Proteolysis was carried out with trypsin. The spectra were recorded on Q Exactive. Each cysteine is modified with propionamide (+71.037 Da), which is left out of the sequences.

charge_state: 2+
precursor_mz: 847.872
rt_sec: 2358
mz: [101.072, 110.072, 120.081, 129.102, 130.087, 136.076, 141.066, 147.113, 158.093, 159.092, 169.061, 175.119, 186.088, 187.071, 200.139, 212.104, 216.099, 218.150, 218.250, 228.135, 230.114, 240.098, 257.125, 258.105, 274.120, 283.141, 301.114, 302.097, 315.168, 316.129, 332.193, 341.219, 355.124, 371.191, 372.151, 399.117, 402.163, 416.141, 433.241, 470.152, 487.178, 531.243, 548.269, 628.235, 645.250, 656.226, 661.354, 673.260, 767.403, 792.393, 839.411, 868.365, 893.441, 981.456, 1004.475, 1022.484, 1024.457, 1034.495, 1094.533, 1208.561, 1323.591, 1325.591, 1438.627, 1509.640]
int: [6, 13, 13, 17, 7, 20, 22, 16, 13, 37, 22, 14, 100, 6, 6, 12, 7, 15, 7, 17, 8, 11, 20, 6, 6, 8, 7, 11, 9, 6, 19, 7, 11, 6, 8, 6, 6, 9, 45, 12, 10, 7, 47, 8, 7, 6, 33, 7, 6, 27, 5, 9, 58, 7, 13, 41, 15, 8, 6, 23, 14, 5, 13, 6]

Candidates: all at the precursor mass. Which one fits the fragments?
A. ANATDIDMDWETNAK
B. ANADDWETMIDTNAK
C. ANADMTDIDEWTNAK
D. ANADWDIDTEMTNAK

ANADDWETMIDTNAK, listed as B. b and y ions that find a matching peak: 8 for A, 17 for B, 10 for C and 12 for D.

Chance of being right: 99%
Fragment matches: 186.088 [b2] | 893.441 [y8] | 548.269 [y5] | 433.241 [y4] | 1022.484 [y9] | 159.092 [immonium W] | 661.354 [y6] | 792.393 [y7] | 1208.561 [y10] | 169.061 [b2-NH3] | 257.125 [b3] | 332.193 [y3] | 129.102 [y1-H2O] | 147.113 [y1] | 218.150 [y2] | 1323.591 [y11] | 158.093 [a2] | 1004.475 [y9-H2O] | 1438.627 [y12] | 470.152 [b5-NH3] | 302.097 [internal ADD] | 240.098 [b3-NH3] | 355.124 [b4-NH3] | 487.178 [b5] | 315.168 [y3-NH3] | 416.141 [internal NADD] | 372.151 [b4] | 673.260 [b6] | 301.114 [internal NAD] | 130.087 [y1-NH3] | 531.243 [y5-NH3] | 216.099 [internal TN] | 187.071 [internal AD] | 200.139 [y2-H2O] | 402.163 [internal DTNA] | 316.129 [internal WE] | 656.226 [b6-NH3]